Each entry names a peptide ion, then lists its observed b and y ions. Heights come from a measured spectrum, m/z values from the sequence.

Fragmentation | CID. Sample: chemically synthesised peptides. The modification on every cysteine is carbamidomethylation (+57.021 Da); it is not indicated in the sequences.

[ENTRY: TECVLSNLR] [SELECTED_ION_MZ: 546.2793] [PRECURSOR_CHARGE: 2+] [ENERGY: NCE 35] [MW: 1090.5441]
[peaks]
175.119:0.056 (y1)
231.098:0.333 (b2)
288.203:0.111 (y2)
391.128:0.167 (b3)
402.246:0.167 (y3)
431.234:0.667 (y7++)
489.278:0.778 (y4)
490.197:0.389 (b4)
495.755:0.111 (y8++)
602.362:0.722 (y5)
603.281:0.444 (b5)
690.313:0.056 (b6)
701.430:0.500 (y6)
861.461:1.000 (y7)
917.440:0.056 (b8)

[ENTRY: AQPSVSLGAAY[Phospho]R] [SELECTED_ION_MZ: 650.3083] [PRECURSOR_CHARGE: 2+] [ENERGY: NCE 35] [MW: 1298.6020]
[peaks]
200.103:0.030 (b2)
418.149:0.020 (y2)
483.256:0.030 (b5)
489.186:0.020 (y3)
550.760:1.000 (y10++)
560.223:0.030 (y4)
570.288:0.020 (b6)
614.790:0.010 (y11++)
617.244:0.100 (y5)
683.372:0.040 (b7)
730.328:0.030 (y6)
740.394:0.010 (b8)
811.431:0.020 (b9)
817.360:0.100 (y7)
882.468:0.020 (b10)
916.429:0.010 (y8)
1100.514:0.300 (y10)
1125.498:0.010 (b11)

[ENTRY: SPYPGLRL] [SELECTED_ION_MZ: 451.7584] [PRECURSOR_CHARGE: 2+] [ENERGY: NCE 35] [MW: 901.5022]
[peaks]
185.092:0.080 (b2)
278.184:0.110 (y5++)
288.203:0.010 (y2)
348.155:0.360 (b3)
359.716:0.810 (y6++)
386.211:0.060 (b7++)
408.242:0.130 (y7++)
445.208:0.020 (b4)
458.309:0.090 (y4)
555.361:1.000 (y5)
718.425:0.190 (y6)
771.415:0.010 (b7)